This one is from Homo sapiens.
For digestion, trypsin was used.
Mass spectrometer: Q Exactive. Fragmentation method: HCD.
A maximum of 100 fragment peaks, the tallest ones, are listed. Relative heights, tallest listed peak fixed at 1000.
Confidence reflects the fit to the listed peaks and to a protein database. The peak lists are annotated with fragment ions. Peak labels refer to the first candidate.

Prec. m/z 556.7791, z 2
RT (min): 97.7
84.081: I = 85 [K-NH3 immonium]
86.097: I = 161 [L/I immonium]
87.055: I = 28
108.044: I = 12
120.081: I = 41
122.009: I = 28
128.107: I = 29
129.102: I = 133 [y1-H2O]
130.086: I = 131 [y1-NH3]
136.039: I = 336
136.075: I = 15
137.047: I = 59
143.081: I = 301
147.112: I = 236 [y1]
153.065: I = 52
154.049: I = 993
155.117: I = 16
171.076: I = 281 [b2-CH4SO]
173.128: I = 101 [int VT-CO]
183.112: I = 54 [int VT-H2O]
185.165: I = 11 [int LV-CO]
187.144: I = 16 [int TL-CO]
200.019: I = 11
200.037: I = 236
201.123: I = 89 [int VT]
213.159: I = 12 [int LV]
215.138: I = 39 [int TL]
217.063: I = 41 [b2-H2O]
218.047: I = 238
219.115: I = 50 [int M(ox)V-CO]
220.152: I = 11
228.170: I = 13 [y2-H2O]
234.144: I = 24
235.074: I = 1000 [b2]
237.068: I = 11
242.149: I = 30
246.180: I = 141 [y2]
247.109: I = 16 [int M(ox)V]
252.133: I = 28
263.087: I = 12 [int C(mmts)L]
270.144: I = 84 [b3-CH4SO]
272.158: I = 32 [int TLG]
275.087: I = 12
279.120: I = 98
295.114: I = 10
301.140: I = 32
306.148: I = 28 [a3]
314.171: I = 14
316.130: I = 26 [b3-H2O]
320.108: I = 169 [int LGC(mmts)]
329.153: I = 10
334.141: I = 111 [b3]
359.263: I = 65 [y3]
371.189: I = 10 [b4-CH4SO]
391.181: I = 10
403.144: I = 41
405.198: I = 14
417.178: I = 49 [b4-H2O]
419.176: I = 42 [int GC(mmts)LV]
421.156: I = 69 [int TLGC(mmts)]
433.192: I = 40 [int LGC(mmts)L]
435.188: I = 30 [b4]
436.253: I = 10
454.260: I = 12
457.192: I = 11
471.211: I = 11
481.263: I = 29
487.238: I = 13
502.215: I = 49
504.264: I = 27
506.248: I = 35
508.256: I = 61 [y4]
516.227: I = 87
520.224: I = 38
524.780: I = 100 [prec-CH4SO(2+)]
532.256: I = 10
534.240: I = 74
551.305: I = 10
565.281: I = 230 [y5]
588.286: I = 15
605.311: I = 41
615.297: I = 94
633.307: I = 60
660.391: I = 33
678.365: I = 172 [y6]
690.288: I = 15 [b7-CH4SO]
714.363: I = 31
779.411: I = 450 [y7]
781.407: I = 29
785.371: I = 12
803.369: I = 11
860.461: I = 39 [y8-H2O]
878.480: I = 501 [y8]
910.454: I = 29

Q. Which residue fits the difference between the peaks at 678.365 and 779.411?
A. The spacing comes out at 101.046. That corresponds to threonine (T), residue mass 101.048.

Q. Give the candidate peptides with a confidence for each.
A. SM(ox)VTLGC(mmts)LVK (99%)

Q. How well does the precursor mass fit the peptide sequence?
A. Theory gives m/z 556.7793; the error is then -0.3 ppm.

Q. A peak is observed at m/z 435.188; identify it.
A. The signal at m/z 435.188 is annotated b4: the first 4 residues (SMVT), charge 1+.

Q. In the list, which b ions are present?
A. b2, b3 and b4.